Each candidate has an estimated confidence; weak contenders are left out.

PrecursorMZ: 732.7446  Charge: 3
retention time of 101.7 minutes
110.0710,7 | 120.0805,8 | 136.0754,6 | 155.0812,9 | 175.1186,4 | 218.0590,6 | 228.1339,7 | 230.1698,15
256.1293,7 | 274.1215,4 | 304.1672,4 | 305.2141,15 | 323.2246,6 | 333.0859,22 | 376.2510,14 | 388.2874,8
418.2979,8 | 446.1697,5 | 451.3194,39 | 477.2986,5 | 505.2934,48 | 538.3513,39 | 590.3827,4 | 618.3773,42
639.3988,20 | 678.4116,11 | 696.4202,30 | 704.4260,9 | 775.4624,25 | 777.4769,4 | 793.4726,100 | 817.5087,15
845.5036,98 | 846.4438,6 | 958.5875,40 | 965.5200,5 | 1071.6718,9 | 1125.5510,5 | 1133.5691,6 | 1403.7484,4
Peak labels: 155.0812: internal-PG; 218.0590: internal-C(cam)G; 228.1339: internal-IN; 256.1293: internal-PGT; 274.1215: internal-LC(cam); 305.2141: intact tag; 333.0859: internal-C(cam)GD; 376.2510: b1; 446.1697: internal-LC(cam)GD; 451.3194: y1; 477.2986: a2; 505.2934: b2; 538.3513: y2; 590.3827: a3; 618.3773: b3; 639.3988: y3; 678.4116: y4-H2O; 696.4202: y4; 775.4624: y5-H2O; 793.4726: y5; 817.5087: a5; 845.5036: b5; 958.5875: b6; 965.5200: y7; 1071.6718: b7; 1125.5510: y8; 1403.7484: b10
Best candidate: (tmtpro)-AEINILLC(cam)GDPGTSK(tmtpro) - 0.99
Modifications: a TMTpro tag on the N-terminus, carbamidomethylation on C8 and a TMTpro tag on K15
Monoisotopic mass: 2195.2117 Da
Bond coverage: 12 of 14
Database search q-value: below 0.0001
Protein: DNA replication licensing factor MCM4 (Mcm4, P49717)
Protein positions: 501-515
Taxon: Mus musculus

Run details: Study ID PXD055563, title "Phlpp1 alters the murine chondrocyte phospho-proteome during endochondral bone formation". The origin of the sample is Mus musculus. Conditions of this sample: material: chondrocytes; extract: total protein (unenriched); fraction: 09. The protein sample was treated with trypsin for digestion. What were the spectra measured on? Orbitrap Fusion Lumos.